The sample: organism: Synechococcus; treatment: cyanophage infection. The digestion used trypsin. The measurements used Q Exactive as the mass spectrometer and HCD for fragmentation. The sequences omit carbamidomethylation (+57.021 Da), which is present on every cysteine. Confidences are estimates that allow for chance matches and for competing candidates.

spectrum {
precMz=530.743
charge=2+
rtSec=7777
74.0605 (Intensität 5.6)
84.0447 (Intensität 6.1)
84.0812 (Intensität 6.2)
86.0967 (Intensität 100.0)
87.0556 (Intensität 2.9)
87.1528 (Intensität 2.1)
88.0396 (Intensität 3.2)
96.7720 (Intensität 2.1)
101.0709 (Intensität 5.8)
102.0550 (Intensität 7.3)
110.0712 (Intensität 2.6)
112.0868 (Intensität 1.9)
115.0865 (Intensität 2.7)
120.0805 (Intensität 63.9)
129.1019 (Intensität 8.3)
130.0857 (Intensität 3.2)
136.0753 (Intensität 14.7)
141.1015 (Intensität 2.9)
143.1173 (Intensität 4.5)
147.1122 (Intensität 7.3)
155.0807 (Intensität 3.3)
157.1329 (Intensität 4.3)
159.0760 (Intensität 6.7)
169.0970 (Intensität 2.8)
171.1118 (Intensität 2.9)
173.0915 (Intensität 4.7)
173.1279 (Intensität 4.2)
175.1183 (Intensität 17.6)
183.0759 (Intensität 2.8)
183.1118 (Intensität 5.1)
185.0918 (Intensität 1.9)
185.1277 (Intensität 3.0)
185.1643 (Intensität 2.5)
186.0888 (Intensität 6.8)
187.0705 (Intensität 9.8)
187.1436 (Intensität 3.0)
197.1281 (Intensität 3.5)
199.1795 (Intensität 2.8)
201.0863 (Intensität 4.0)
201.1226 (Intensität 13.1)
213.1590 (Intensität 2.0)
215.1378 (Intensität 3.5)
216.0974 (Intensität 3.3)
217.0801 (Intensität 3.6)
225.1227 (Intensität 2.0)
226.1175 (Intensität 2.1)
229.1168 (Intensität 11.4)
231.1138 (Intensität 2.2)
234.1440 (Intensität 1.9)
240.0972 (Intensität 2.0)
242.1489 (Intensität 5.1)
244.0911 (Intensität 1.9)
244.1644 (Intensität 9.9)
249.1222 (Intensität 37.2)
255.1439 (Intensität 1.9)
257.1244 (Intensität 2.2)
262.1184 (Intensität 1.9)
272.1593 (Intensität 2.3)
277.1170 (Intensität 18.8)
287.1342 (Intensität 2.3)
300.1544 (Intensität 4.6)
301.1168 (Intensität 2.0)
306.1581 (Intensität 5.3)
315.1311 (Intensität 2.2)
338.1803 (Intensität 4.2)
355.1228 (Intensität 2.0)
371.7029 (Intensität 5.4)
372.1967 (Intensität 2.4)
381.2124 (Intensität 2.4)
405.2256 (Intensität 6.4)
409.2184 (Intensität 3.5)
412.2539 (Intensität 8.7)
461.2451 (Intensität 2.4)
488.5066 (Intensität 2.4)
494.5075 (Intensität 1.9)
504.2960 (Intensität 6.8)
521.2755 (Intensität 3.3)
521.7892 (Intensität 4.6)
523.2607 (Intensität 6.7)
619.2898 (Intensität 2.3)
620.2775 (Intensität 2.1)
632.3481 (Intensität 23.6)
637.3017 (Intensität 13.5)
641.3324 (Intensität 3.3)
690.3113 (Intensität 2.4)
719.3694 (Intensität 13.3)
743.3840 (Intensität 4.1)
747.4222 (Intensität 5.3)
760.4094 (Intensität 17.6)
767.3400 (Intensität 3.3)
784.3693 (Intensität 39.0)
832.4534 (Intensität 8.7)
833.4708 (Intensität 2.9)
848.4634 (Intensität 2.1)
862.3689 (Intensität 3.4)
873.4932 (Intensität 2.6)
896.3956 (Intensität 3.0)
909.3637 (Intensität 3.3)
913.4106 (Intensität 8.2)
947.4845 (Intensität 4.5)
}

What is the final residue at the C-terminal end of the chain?
It is arginine (R).

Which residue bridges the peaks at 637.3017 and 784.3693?
Delta = 147.0676; match: phenylalanine (F) (residue mass 147.0684).

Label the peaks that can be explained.
175.12 -> y1 +R, 338.18 -> y2 +Y, 409.22 -> y3 +A, 523.26 -> y4 +N, 637.30 -> y5 +N, 784.37 -> y6 +F, 913.41 -> y7 +E, 277.12 -> b2 +FE, 620.28 -> y5-NH3, 767.34 -> y6-NH3, 249.12 -> a2, 84.04 -> imm(E-H2O), 87.06 -> imm(N), 102.06 -> imm(E), 112.09 -> imm(R-NH3), 120.08 -> imm(F), 136.08 -> imm(Y)

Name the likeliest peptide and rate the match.
FEFNNAYR (99%)

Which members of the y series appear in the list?
y1, y2, y3, y4, y5, y6 and y7.

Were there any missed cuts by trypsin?
None were missed.